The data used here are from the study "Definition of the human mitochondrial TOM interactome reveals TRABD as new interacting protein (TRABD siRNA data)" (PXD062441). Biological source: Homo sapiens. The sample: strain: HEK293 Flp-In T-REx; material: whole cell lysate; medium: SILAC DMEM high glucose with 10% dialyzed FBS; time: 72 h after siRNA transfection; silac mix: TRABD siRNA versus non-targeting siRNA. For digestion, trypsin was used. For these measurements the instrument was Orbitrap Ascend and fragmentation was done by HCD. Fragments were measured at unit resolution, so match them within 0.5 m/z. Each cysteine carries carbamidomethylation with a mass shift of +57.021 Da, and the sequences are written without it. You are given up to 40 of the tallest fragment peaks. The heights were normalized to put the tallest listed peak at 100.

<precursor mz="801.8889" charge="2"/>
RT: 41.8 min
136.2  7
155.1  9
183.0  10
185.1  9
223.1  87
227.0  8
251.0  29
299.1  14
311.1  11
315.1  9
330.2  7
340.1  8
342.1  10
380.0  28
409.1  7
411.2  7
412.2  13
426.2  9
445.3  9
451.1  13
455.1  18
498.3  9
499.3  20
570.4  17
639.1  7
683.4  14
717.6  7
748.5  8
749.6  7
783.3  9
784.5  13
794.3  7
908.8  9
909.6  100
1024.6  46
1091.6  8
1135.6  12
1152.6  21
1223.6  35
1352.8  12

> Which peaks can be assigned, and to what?
155.1 = y1+ +K[Label:13C(6)15N(2)], 299.1 = y3+ +SG, 412.2 = y4+ +L, 499.3 = y5+ +S, 570.4 = y6+ +A, 683.4 = y7+ +I, 342.1 = y7++, 909.6 = y9+ +PE, 1024.6 = y10+ +D, 1152.6 = y11+ +Q, 1223.6 = y12+ +A, 1352.8 = y13+ +E, 251.0 = b2+ +SY, 380.0 = b3+ +E, 451.1 = b4+ +A, 794.3 = y8-H2O+, 1135.6 = y11-NH3+, 223.1 = a2+, 136.2 = Imm-Y

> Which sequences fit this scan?
1. SYEAQDPEIASLSGK[Label:13C(6)15N(2)], confident, 99%